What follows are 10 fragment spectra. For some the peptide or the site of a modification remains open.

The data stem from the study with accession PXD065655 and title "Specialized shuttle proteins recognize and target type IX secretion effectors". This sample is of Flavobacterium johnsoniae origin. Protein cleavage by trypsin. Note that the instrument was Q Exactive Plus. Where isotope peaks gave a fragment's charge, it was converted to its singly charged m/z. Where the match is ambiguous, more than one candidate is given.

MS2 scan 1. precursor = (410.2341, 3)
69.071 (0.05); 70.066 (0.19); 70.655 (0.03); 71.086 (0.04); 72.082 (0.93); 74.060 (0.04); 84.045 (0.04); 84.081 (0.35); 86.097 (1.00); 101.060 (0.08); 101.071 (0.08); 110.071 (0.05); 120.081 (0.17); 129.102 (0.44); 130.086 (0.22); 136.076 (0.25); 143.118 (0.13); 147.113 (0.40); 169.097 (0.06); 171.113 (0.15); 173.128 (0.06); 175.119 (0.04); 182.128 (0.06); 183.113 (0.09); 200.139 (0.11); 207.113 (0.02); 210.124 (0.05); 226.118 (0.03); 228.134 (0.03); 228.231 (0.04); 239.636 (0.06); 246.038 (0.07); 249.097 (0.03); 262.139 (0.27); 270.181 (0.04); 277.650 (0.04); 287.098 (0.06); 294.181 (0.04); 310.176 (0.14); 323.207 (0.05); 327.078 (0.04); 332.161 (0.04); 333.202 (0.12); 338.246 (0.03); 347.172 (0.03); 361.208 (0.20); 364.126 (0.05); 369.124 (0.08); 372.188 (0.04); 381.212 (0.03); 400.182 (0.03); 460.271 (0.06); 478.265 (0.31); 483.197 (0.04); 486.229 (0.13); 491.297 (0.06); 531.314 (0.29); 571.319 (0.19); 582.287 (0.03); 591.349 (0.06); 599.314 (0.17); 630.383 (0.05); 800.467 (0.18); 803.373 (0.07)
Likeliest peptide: AKN[Deamidated]GNIVAVVDK
Confidence in the match: 95%
Modifications: deamidation on N3; Calculated monoisotopic mass: 1227.6823 Da; Precursor error: -1.5 ppm
Marked peaks: 72.082 (V immonium), 74.060 (y1++), 84.081 (K-NH3 immonium), 86.097 (L/I immonium), 129.102 (y1-H2O), 130.086 (y1-NH3), 143.118 (int. VA-CO), 147.113 (y1), 171.113 (int. VA), 182.128 (b2-H2O), 183.113 (b2-NH3), 200.139 (b2), 228.134 (int. NI), 262.139 (y2), 270.181 (int. VAV), 287.098 (int. N[Deamidated]GN), 361.208 (y3), 372.188 (b4), 400.182 (int. N[Deamidated]GNI), 460.271 (y4), 486.229 (b5), 531.314 (y5), 571.319 (a6), 582.287 (b6-NH3), 599.314 (b6), 630.383 (y6)

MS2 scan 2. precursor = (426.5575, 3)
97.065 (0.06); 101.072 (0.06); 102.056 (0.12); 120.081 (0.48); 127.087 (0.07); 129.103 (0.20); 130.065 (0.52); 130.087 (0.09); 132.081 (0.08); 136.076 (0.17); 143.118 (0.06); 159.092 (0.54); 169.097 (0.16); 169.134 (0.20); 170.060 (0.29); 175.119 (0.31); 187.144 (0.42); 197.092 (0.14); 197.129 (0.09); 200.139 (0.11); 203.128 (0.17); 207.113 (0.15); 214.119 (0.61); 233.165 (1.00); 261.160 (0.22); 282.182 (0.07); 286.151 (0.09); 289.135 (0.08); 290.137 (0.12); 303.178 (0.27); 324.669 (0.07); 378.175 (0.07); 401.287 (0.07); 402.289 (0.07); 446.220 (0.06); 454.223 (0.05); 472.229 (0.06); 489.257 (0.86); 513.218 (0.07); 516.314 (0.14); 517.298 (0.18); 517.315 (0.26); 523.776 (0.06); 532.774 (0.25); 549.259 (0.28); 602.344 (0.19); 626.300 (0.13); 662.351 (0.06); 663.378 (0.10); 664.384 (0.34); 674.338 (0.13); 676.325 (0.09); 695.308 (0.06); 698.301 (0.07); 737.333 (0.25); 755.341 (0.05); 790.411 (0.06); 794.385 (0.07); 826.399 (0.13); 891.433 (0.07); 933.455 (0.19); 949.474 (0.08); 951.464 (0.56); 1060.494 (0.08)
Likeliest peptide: VNLPVEIWQR with an aluminium ion in place of three protons (+23.958 Da); the site is not settled
Confidence in the match: 90%
Marked peaks: 101.072 (Q immonium), 159.092 (W immonium), 175.119 (y1), 197.092 (b2-NH3), 214.119 (b2), 286.151 (y2-NH3), 303.178 (y2), 378.175 (y5++), 472.229 (y3-NH3), 489.257 (y3), 523.776 (y8-H2O++), 532.774 (y8++), 602.344 (y4), 676.325 (b6), 737.333 (y5-H2O), 755.341 (y5), 933.455 (y7-H2O), 951.464 (y7)

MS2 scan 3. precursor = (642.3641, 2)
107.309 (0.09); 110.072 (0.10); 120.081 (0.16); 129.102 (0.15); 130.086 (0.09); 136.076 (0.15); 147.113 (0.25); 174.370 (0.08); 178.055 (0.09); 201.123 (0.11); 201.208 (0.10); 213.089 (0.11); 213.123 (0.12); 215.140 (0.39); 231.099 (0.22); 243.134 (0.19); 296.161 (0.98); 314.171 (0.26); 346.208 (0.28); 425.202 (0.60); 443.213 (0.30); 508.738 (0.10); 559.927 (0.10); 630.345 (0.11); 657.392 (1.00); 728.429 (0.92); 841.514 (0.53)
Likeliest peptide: [Formyl]-AITEIAPTIAQK
Confidence in the match: 90%
Modifications: formylation on the N-terminus; Calculated monoisotopic mass: 1282.7133 Da; Precursor error: +0.3 ppm
Marked peaks: 129.102 (y1-H2O), 130.086 (y1-NH3), 147.113 (y1), 213.089 (int. TE-H2O), 213.123 (b2), 215.140 (int. IT), 231.099 (int. TE), 243.134 (int. EI), 296.161 (b3-H2O), 314.171 (b3), 346.208 (y3), 425.202 (b4-H2O), 443.213 (b4), 657.392 (y6), 728.429 (y7), 841.514 (y8)

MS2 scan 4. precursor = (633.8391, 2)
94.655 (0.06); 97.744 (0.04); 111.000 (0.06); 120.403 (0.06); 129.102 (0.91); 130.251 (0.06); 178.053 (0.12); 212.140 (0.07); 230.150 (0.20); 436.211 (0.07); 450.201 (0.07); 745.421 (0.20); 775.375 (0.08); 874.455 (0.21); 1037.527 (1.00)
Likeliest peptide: TKYETELNLR
Confidence in the match: 85%
Modifications: none; Calculated monoisotopic mass: 1265.6616 Da; Precursor error: +1.6 ppm
Marked peaks: 212.140 (b2-H2O), 230.150 (b2), 745.421 (y6), 874.455 (y7), 1037.527 (y8)

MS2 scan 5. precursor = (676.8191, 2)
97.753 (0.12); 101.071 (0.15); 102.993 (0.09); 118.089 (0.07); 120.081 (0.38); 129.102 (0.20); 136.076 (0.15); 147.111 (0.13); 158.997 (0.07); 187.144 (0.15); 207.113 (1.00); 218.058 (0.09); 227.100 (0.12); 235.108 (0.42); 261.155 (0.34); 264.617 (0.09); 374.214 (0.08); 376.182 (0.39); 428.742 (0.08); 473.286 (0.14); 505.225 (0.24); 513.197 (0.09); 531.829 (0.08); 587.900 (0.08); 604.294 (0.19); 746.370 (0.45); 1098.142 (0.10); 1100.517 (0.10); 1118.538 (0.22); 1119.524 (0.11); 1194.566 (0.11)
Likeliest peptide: SFSDGLAAVEN[Deamidated]GGK
Confidence in the match: 99%
Modifications: deamidation on N11; Calculated monoisotopic mass: 1351.6256 Da; Precursor error: -1.4 ppm; From protein: WG containing repeat-containing protein (SAMN05444388_101841, A0A1M5HFM2)
Marked peaks: 120.081 (F immonium), 129.102 (y1-H2O), 147.111 (y1), 207.113 (a2), 235.108 (b2), 261.155 (y3), 376.182 (y4), 505.225 (y5), 604.294 (y6), 746.370 (y8), 1100.517 (y12-H2O), 1118.538 (y12)

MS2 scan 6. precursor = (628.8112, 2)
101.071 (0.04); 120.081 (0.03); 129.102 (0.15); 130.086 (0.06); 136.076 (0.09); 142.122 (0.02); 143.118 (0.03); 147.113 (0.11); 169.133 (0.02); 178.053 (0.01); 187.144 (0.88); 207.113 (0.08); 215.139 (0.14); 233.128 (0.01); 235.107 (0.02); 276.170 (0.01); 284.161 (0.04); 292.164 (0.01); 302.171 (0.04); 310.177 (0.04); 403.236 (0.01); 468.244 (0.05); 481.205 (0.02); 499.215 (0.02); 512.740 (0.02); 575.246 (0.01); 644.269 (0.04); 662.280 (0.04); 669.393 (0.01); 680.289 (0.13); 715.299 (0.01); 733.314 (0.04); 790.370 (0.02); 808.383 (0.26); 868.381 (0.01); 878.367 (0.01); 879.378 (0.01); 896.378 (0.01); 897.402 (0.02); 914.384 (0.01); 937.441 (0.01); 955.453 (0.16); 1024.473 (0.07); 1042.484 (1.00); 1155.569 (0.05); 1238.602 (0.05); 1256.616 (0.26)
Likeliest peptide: NVSVDM[Oxidation]RQYK selected as M+1
Confidence in the match: 30%
Marked peaks: 101.071 (Q immonium), 129.102 (y1-H2O), 130.086 (y1-NH3), 136.076 (Y immonium), 147.113 (y1), 292.164 (y2-H2O), 310.177 (y2), 512.740 (y8-H2O++), 644.269 (b6-H2O), 662.280 (b6), 937.441 (y7-H2O), 955.453 (y7), 1024.473 (y8-H2O), 1042.484 (y8)

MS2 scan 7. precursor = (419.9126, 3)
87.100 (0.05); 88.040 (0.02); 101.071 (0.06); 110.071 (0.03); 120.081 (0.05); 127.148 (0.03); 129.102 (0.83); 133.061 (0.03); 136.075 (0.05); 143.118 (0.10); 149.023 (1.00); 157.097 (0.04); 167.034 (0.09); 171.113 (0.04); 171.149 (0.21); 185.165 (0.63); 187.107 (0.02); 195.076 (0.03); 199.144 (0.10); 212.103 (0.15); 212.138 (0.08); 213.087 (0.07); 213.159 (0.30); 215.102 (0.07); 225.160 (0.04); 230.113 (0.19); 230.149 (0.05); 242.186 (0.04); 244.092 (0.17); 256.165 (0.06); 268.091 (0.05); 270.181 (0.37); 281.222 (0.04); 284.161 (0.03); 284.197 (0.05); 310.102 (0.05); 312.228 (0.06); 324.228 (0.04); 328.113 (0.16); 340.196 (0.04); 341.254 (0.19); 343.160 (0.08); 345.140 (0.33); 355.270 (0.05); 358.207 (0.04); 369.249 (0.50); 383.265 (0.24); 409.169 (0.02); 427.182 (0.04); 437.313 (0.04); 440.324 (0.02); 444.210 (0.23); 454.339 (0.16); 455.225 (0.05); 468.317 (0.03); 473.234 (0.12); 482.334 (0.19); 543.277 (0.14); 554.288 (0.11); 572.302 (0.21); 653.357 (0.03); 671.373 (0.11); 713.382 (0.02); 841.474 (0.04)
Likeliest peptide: unidentified

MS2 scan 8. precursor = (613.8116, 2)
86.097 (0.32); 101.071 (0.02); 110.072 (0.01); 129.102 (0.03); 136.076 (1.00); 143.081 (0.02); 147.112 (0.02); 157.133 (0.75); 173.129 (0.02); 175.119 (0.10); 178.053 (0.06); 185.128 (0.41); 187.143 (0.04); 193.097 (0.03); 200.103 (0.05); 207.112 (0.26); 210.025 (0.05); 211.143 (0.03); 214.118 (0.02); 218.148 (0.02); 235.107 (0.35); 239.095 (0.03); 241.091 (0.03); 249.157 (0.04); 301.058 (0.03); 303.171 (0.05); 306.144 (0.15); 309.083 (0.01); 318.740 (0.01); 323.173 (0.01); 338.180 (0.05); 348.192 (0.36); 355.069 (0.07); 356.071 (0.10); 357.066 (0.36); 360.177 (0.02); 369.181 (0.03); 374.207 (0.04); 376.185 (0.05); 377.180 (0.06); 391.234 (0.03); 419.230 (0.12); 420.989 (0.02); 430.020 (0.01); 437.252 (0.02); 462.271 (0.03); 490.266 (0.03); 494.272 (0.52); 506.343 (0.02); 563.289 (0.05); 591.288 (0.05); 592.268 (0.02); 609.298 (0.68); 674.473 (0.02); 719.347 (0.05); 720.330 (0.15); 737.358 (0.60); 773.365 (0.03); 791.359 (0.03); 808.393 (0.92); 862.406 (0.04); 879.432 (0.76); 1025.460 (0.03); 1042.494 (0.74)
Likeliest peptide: AIYAAQN[Deamidated]GVYR
Confidence in the match: 99%
Modifications: deamidation on N7; Calculated monoisotopic mass: 1225.6091 Da; Precursor error: -0.4 ppm; From protein: Cytosol non-specific dipeptidase (SAMN05444388_105146, A0A1M5NW97)
Marked peaks: 86.097 (L/I immonium), 101.071 (Q immonium), 136.076 (Y immonium), 143.081 (int. AA), 157.133 (a2), 175.119 (y1), 185.128 (b2), 200.103 (int. AQ), 207.112 (int. YA-CO), 235.107 (int. YA), 306.144 (int. YAA), 338.180 (y2), 348.192 (b3), 369.181 (y6++), 391.234 (a4), 419.230 (b4), 437.252 (y3), 462.271 (a5), 490.266 (b5), 494.272 (y4), 592.268 (y5-NH3), 609.298 (y5), 720.330 (y6-NH3), 737.358 (y6), 808.393 (y7), 862.406 (y8-NH3), 879.432 (y8), 1025.460 (y9-NH3), 1042.494 (y9)

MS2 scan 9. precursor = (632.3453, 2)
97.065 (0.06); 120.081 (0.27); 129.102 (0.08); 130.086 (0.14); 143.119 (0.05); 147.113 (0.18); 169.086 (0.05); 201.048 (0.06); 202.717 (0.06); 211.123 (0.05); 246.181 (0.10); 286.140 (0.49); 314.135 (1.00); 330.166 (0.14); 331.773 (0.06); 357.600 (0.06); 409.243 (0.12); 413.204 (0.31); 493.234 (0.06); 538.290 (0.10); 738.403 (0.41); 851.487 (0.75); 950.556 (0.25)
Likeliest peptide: [Formyl]-GDIVLSLEYVK
Confidence in the match: 85%
Modifications: formylation on the N-terminus; Calculated monoisotopic mass: 1262.6758 Da; Precursor error: +0.2 ppm
Marked peaks: 129.102 (y1-H2O), 130.086 (y1-NH3), 147.113 (y1), 201.048 (b2), 246.181 (y2), 286.140 (a3), 314.135 (b3), 330.166 (int. SLE), 409.243 (y3), 413.204 (b4), 538.290 (y4), 738.403 (y6), 851.487 (y7), 950.556 (y8)

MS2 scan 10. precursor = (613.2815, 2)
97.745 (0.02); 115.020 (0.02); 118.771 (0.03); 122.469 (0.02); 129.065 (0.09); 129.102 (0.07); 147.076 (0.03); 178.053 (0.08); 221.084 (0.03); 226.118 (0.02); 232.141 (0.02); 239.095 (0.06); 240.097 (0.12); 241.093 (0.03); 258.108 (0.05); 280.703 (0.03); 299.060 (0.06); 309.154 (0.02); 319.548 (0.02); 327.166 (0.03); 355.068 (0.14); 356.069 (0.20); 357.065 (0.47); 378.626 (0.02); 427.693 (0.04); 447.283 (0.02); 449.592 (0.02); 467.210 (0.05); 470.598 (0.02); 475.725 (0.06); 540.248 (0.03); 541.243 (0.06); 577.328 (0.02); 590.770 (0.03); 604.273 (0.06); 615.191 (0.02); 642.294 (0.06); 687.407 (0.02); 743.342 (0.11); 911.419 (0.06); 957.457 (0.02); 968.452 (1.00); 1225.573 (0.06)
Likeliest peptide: EQPQTTHGD[Carbamidomethyl]R
Confidence in the match: 20%
Other possibilities: EQPQTTH[Carbamidomethyl]GDR (10%)
Marked peaks for the first candidate: 226.118 (int. QP), 240.097 (b2-H2O), 258.108 (b2), 327.166 (a3), 427.693 (y7-NH3++), 475.725 (y8-H2O++), 540.248 (y9-NH3++), 541.243 (y4), 604.273 (parent-H2O++), 642.294 (y5), 743.342 (y6), 968.452 (y8)